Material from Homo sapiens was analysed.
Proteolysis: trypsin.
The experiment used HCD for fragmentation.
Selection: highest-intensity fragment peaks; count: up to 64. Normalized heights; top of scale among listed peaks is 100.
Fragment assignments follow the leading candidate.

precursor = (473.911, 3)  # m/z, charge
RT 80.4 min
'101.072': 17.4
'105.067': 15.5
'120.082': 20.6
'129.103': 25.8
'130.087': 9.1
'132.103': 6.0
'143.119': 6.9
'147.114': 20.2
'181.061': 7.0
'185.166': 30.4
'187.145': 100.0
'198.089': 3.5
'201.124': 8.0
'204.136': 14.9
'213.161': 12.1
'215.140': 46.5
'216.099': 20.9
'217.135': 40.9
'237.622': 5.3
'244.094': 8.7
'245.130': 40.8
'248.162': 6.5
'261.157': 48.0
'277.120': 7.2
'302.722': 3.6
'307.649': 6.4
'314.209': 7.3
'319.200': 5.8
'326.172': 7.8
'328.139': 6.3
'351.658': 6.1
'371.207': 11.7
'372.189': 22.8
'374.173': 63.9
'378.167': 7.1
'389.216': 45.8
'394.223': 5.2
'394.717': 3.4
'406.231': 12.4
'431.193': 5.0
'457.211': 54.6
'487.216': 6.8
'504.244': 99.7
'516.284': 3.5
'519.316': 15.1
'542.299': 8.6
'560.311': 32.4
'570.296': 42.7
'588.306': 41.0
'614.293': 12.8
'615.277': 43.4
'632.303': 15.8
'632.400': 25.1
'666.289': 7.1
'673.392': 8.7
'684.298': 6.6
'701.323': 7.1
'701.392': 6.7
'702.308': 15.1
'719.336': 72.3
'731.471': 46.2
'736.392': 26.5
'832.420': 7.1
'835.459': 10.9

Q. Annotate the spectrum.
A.
mz,ion
101.07,imm Q
120.08,imm F
129.10,y1-H2O
130.09,y1-NH3
147.11,y1
198.09,int SQ-H2O
201.12,int LS
204.14,y2
216.10,int SQ
217.14,a2
244.09,int QN[Deamidated]
245.13,b2
261.16,y3
277.12,int FE
351.66,y7-NH3²⁺
371.21,y4-H2O
372.19,y4-NH3
374.17,b3
378.17,int FET
389.22,y4
457.21,b4-H2O
487.22,y5-NH3
504.24,y5
560.31,a5
570.30,b5-H2O
588.31,b5
615.28,y6-NH3
632.30,y6
673.39,a6
701.32,y7-H2O
701.39,b6
702.31,y7-NH3
719.34,y7
832.42,y8

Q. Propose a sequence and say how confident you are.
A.
#1 PFETLLSQN[Deamidated]QGGK (98%)
Probable co-eluting peptide: TLVLLSATK (2+, m/z 473.31): b2 215.14, y2 248.16, b3 314.21, y3 319.20, y4 406.23, y5 519.32, y6 632.40, y7 731.47